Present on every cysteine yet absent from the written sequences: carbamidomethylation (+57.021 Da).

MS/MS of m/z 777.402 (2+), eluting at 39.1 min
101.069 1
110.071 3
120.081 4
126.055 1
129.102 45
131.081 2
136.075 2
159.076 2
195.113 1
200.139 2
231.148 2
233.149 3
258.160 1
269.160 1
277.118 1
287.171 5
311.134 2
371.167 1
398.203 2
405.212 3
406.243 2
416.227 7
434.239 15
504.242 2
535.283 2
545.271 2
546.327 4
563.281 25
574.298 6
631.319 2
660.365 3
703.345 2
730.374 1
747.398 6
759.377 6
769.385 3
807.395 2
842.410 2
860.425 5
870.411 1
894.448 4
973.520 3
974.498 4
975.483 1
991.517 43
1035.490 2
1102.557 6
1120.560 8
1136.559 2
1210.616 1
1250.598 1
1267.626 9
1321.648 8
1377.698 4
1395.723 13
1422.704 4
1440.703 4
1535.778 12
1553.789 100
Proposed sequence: SAKFEPFSNKGQTL
Estimated confidence: 0.99
Chemical formula: C70H108N18O22 | Calculated monoisotopic mass: 1552.7886 Da | Backbone bonds with an ion: 9 of 13
Marked peaks:
immonium Q 101.069
immonium F 120.081
a2+ 131.081
b2+ 159.076
int(AK) 200.139
y2+ 233.149
b3-H2O+ 269.160
int(FE) 277.118
b3+ 287.171
int(KFE) 405.212
a4+ 406.243
b4-H2O+ 416.227
b4+ 434.239
a5+ 535.283
b5-H2O+ 545.271
y5+ 546.327
b5+ 563.281
int(PFSNK) 574.298
int(PFSNKG) 631.319
y6+ 660.365
b13-NH3++ 703.345
y7-NH3+ 730.374
y7+ 747.398
b7+ 807.395
y9-NH3+ 974.498
y9+ 991.517
y10-H2O+ 1102.557
y10+ 1120.560
y11-NH3+ 1250.598
y11+ 1267.626
b12+ 1321.648
y12+ 1395.723
b13+ 1422.704
precursor+ 1553.789

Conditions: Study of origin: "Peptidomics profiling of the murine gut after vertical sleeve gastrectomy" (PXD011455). Sample from Mus musculus. The study asks whether raised plasma GLP-1 and PYY after bariatric surgery come from changes in gut hormone production. Peptides were profiled in stomach, intestinal regions and pancreas of mice after vertical sleeve gastrectomy or sham surgery. Conditions of this sample: extract: 80% acetonitrile supernatant, HLB solid phase extraction, reduced and alkylated peptides. Keep in mind that nobody digested this sample with a protease before measuring it. The measurements were made on Q Exactive.